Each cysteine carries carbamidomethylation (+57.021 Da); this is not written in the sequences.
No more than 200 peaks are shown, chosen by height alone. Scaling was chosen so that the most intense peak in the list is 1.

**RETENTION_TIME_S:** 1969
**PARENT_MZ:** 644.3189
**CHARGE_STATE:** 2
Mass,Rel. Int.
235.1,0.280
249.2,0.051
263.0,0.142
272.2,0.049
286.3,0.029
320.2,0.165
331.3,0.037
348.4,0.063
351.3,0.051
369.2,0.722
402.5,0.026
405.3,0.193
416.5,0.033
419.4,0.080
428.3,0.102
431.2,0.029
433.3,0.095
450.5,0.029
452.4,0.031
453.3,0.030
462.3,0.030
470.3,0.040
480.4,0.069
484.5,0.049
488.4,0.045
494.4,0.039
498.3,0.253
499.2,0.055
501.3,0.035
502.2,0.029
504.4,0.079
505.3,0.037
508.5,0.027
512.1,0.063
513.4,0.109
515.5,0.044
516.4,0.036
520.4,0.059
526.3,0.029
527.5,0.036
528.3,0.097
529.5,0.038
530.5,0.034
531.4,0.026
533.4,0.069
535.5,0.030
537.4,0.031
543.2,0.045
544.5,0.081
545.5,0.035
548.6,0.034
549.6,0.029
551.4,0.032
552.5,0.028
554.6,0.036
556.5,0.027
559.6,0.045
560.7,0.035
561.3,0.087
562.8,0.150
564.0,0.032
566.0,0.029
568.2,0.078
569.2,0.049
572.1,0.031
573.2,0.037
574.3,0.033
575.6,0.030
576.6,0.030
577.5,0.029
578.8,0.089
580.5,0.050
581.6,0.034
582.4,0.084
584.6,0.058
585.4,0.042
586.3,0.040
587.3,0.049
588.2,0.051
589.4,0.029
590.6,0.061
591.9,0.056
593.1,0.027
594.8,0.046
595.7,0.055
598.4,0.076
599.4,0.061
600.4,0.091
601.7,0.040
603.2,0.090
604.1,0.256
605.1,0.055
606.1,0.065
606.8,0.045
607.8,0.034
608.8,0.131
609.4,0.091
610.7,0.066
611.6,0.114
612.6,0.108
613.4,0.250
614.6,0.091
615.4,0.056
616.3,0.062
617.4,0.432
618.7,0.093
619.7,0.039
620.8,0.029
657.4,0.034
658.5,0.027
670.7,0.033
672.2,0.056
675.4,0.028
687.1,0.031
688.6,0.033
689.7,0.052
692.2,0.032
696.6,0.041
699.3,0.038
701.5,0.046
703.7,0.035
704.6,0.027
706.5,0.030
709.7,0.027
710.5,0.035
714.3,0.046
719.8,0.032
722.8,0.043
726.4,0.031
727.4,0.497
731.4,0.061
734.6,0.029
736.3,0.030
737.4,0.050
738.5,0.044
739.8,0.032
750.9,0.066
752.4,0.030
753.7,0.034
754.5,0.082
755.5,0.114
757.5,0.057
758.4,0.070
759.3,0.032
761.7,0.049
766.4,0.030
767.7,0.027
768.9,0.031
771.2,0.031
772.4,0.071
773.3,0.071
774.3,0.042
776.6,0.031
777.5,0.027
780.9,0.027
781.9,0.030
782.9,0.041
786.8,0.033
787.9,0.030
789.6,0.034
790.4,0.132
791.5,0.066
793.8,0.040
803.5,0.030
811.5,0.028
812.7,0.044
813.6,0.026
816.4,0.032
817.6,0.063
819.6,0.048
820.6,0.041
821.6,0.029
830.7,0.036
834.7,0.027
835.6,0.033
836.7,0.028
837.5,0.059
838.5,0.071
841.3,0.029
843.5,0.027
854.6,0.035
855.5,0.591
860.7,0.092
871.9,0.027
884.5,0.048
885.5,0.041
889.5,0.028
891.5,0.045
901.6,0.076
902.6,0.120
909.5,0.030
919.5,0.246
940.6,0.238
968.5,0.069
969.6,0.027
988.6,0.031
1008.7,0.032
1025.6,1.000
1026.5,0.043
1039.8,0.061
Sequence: YVGLQNDEPPR
Chance of being right: 99%
Modifications: none
Share of listed intensity explained: 38%
Observed mass: 1286.623 Da
Fragment ions: a2 = 235.1; b3 = 320.2; y3 = 369.2; a4 = 405.3; y7²⁺ = 428.3; b4 = 433.3; y4 = 498.3; y4 isotope = 499.2; y9²⁺ = 513.4; b5 = 561.3; y10²⁺ = 562.8; y5 = 613.4; y5 isotope = 614.6; b6-H2O = 657.4; b6 = 675.4; y6 = 727.4; b7-H2O = 772.4; b7 = 790.4; b7 isotope = 791.5; y7 = 855.5; b8 = 919.5; y8 = 968.5; y8 isotope = 969.6; y9 = 1025.6; y9 isotope = 1026.5

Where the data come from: Organisms in this study: Mus musculus and Rattus norvegicus. enzyme=trypsin. These are CID spectra. Expect fragment mass errors of up to 0.5 m/z.